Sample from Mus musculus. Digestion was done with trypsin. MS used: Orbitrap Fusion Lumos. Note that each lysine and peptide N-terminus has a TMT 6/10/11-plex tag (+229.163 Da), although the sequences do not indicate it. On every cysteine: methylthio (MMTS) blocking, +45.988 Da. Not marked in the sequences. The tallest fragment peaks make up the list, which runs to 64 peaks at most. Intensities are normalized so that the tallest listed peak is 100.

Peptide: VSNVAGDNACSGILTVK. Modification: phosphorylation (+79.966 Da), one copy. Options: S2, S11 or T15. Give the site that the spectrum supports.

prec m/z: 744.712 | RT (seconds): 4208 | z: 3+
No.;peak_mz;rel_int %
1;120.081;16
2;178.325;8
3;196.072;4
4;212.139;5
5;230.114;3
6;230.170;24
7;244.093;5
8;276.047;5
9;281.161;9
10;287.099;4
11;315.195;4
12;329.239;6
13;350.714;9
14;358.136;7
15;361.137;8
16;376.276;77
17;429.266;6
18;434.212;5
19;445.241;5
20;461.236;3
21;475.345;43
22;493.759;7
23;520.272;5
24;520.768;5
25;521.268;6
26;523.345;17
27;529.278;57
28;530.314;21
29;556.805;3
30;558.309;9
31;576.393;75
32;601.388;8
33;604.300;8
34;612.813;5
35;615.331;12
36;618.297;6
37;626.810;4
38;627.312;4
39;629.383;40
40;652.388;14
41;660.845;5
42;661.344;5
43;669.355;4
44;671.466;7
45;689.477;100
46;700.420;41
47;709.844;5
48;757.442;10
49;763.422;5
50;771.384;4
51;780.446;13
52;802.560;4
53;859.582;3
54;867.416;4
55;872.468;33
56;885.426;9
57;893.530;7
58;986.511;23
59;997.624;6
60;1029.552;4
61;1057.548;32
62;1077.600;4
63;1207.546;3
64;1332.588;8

S11 is the modified position, so the peptide reads VSNVAGDNACS(+79.97)GILTVK. The site that agrees with y3 at 576.393, y4 at 689.477 and y5 at 802.560 is S11 and not T15. Putting the modification on S11 matches b4 at 629.383, b5 at 700.420 and b7 at 872.468; putting it on S2 does not.

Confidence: almost certain
Fragment matches:
- whole tag, 230.170
- int(AGD), 244.093
- int(GDN), 287.099
- b1, 329.239
- int(AGDN), 358.136
- y1, 376.276
- y2, 475.345
- b3, 530.314
- y3, 576.393
- a4, 601.388
- b4, 629.383
- y4-H2O, 671.466
- y4, 689.477
- b5, 700.420
- b6, 757.442
- y5, 802.560
- y6, 859.582
- b7, 872.468
- b8, 986.511
- a9, 1029.552
- b9, 1057.548
- y8-H3PO4, 1077.600
- b12-H3PO4, 1332.588